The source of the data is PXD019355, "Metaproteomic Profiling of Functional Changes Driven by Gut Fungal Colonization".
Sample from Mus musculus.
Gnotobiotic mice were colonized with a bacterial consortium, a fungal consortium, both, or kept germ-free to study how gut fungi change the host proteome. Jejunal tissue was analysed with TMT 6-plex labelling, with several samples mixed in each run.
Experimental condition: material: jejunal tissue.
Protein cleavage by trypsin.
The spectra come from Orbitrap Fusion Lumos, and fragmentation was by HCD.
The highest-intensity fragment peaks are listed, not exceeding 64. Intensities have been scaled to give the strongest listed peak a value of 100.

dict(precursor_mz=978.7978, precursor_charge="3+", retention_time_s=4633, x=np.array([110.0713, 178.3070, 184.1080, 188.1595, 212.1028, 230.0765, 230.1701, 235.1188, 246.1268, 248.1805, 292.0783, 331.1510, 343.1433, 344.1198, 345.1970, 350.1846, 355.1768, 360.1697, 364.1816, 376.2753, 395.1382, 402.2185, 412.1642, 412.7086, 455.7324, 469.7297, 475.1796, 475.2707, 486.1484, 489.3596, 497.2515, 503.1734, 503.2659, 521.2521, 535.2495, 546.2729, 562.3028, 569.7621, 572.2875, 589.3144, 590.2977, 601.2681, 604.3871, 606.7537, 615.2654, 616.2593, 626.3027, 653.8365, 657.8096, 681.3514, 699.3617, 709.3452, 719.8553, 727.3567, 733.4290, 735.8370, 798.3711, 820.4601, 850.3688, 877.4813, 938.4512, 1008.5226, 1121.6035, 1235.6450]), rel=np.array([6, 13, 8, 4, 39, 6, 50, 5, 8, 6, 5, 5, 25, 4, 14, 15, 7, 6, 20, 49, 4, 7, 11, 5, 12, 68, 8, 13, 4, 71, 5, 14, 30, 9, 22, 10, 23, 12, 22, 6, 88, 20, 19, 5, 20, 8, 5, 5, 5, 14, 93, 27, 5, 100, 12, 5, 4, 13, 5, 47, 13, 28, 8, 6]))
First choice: (+229.16)-DGTSHPNMC(+57.02)LQNDNLMGSEDLK(+229.16) (0.99)
Mods: a TMT 6/10/11-plex tag on the N-terminus, carbamidomethylation on C9 and a TMT 6/10/11-plex tag on K22
Calculated mass: 2933.3723 Da
Precursor error: -0.3 ppm
Intensity explained: 84%
Bonds covered: 19 of 21
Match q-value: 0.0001
Source protein: Pyrethroid hydrolase Ces2e (Ces2e, Q8BK48)
Organism: Mus musculus
Precursor neutral mass: 2933.372 Da
Residues the ladder does not order: L10-Q11, N12-D13
Fragment ions:
110.0713 H immonium
184.1080 PN-CO internal
212.1028 PN internal
230.0765 ND internal
230.1701 tag ion
235.1188 HP internal
292.0783 MC(+57.02) internal
343.1433 PNM internal
344.1198 NDN internal
345.1970 b1
355.1768 b5-H2O 2+
364.1816 b5 2+
376.2753 y1
402.2185 b2
412.7086 b6 2+
469.7297 b7 2+
475.2707 a3
489.3596 y2
503.1734 PNMC(+57.02) internal
503.2659 b3
535.2495 b8 2+
562.3028 a4
572.2875 b4-H2O
590.2977 b4
604.3871 y3
606.7537 b9-NH3 2+
615.2654 b9 2+
616.2593 PNMC(+57.02)L internal
699.3617 a5
709.3452 b5-H2O
727.3567 b5
733.4290 y4
735.8370 b11 2+
820.4601 y5
850.3688 b13 2+
877.4813 y6
938.4512 b7
1008.5226 y7
1121.6035 y8
1235.6450 y9